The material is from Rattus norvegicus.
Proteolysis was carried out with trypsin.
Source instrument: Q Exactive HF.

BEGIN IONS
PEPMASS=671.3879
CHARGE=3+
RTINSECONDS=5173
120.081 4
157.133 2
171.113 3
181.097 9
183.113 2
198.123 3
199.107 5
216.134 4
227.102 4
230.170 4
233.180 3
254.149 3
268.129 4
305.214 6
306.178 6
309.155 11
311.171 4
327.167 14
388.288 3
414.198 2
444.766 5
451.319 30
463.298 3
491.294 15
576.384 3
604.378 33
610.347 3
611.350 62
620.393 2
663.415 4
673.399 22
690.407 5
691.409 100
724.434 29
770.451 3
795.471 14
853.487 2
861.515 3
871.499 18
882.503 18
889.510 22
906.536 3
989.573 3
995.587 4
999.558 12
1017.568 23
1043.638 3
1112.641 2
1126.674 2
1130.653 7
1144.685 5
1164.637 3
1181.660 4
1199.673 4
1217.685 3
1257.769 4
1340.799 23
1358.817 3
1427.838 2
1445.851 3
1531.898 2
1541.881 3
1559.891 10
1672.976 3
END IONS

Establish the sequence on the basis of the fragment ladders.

The precursor, m/z 671.3879 with charge state 3+, has neutral mass 2011.142 Da.

y series, read from the C-terminus, beginning at water plus a proton (19.018):
y1 451.319: +432.301 = K(+304.21)
y2 611.350: +160.031 = C(+57.02)
y3 724.434: +113.084 = L/I
y4 795.471: +71.037 = A
y5 882.503: +87.032 = S
y6 995.587: +113.084 = L/I
From the final y ion to the whole peptide (MH+): 1016.56 = unidentified residues

b series, N-terminal end first, starting from the mass of a proton (1.007):
b1 491.294: +490.287 = W with the terminal +304.21
b2 604.378: +113.084 = L/I
b3 691.409: +87.031 = S
b5 889.510: +198.101 = a gap, perhaps P + T
b6 1017.568: +128.058 = Q
b7 1130.653: +113.085 = L/I
b8 1217.685: +87.032 = S

Reading, N- to C-terminus: [TMTpro]-WLS<198.101>QLSALC[Carbamidomethyl]K[TMTpro] (unresolved stretches are given as masses). Any L could be I.

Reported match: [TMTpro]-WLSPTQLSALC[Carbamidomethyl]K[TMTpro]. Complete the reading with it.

PT accounts for the 198.101 gap (calc. 198.100).
Total: 2011.142 Da calculated, 2011.142 Da from the precursor.

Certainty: firm
Ions assigned: 171.113 -> internal PT-CO; 181.097 -> internal PT-H2O; 199.107 -> internal PT; 305.214 -> tag ion; 306.178 -> y2²⁺; 309.155 -> internal PTQ-H2O; 327.167 -> internal PTQ; 414.198 -> internal SPTQ; 451.319 -> y1; 463.298 -> a1; 491.294 -> b1; 576.384 -> a2; 604.378 -> b2; 611.350 -> y2; 663.415 -> a3; 673.399 -> b3-H2O; 691.409 -> b3; 724.434 -> y3; 770.451 -> b4-H2O; 795.471 -> y4; 861.515 -> a5; 871.499 -> b5-H2O; 882.503 -> y5; 889.510 -> b5; 989.573 -> a6; 995.587 -> y6; 999.558 -> b6-H2O; 1017.568 -> b6; 1112.641 -> b7-H2O; 1130.653 -> b7; 1199.673 -> b8-H2O; 1217.685 -> b8